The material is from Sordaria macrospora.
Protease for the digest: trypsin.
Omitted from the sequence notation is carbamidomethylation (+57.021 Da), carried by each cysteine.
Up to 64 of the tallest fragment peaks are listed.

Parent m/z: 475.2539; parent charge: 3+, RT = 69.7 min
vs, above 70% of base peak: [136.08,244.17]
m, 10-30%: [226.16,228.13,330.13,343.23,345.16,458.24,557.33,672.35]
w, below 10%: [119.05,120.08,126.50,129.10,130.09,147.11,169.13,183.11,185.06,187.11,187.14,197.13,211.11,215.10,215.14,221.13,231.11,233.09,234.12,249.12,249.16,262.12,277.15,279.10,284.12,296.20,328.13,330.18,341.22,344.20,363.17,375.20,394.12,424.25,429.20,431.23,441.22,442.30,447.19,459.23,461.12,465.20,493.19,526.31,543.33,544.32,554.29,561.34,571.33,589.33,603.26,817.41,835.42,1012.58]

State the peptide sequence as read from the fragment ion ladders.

The uncharged mass of the precursor at m/z 475.2539 (3+) is 1422.740 Da.

y series from the C-terminal end, starting value H2O + H+ (19.018):
y1 147.11: +128.09 = K
y2 244.17: +97.06 = P
y3 343.23: +99.06 = V
y4 442.30: +99.07 = V
y5 557.33: +115.03 = D
y6 672.35: +115.02 = D
y7 835.42: +163.07 = Y
Between the last y ion and the whole peptide (MH+): 588.33 = residues not identified by this step

Series: b; read from: N-terminus; start: a proton (1.007):
b2 228.13: +227.12 = tentatively A + R, or L/I + N, or Q + V, order unknown
b3 375.20: +147.07 = F
b5 589.33: +214.13 = tentatively L/I + T, order unknown

That gives (227.12 Da)F(214.13 Da)YDDVVPK; these steps do not settle the rest.

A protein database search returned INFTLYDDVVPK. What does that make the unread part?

Gap 227.12 -> IN (227.127)
Gap 214.13 -> TL (214.132)
Its calculated mass is 1422.739 Da, and the precursor gives 1422.740.

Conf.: 99%
Marked peaks: 120.08 = immonium F, 129.10 = y1-H2O, 130.09 = y1-NH3, 136.08 = immonium Y, 147.11 = y1, 169.13 = internal VP-CO, 187.11 = internal DV-CO, 187.14 = internal TL-CO, 197.13 = internal VP, 211.11 = b2-NH3, 215.10 = internal DV, 215.14 = internal TL, 221.13 = internal FT-CO, 226.16 = y2-H2O, 228.13 = b2, 231.11 = internal FT-H2O, 234.12 = internal NF-CO, 244.17 = y2, 249.12 = internal FT, 249.16 = internal LY-CO, 262.12 = internal NF, 277.15 = internal LY, 279.10 = internal YD, 296.20 = internal VVP, 330.13 = internal DDV, 343.23 = y3, 345.16 = internal NFT-H2O, 363.17 = internal NFT, 375.20 = b3, 394.12 = internal YDD, 429.20 = internal DDVV, 442.30 = y4, 458.24 = b4-H2O, 459.23 = b4-NH3, 493.19 = internal YDDV, 557.33 = y5, 561.34 = a5, 571.33 = b5-H2O, 589.33 = b5, 672.35 = y6, 817.41 = y7-H2O, 835.42 = y7